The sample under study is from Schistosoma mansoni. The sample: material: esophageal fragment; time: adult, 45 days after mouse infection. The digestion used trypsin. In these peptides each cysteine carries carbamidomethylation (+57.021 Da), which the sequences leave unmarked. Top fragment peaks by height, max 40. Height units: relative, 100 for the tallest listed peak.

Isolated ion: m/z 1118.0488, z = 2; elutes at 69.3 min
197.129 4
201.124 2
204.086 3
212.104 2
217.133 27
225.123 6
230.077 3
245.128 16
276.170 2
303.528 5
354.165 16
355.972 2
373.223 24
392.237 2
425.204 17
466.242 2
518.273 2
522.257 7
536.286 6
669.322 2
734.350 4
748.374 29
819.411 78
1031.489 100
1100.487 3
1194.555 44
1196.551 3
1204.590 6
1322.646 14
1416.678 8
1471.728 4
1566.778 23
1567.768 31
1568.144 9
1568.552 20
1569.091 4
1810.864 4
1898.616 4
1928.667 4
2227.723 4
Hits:
* [Gln->pyro-Glu]-QIEAPFPFKYPDAPGGAAYGR [99%]
Molecular formula: C106H147N25O29; Calculated mass: 2234.0797 Da; Precursor mass error: +1.5 ppm; Share of listed intensity explained: 86%; Cleavages seen: 11 of 20; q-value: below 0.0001; Protein match: NADH dehydrogenase [ubiquinone] 1 beta subcomplex subunit 9 (G4VNA0); Taxon: Schistosoma mansoni; Observed mass: 2234.083 Da
Fragment annotation:
1031.489: y11
819.411: y9
1194.555: y12
1567.768: b14-17
748.374: y8
217.133: PF-28 internal
373.223: PFK internal
1566.778: y15
425.204: b4
245.128: PF internal
354.165: b3
1322.646: y13
1416.678: b12
522.257: b5
225.123: b2
536.286: PFKY internal
1204.590: b10
197.129: a2
1810.864: y17
276.170: FK internal
669.322: b6
212.104: PGG internal
466.242: y4